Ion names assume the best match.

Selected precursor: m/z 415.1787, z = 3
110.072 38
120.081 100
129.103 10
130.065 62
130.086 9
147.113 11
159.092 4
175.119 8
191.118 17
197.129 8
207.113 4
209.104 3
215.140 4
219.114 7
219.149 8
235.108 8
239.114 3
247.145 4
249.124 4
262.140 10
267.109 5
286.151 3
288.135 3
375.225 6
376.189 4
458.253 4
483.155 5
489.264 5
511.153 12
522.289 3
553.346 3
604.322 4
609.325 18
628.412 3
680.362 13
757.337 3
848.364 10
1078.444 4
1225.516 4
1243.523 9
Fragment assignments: -
Top hit: no peptide assigned

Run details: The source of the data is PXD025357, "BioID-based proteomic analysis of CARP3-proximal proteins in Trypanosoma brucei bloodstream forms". Source organism: Trypanosoma brucei. Conditions of this sample: material: cells; time: bloodstream form. The proteins underwent trypsin digestion. The data come from Q Exactive. Where isotope peaks gave a fragment's charge, it was converted to its singly charged m/z.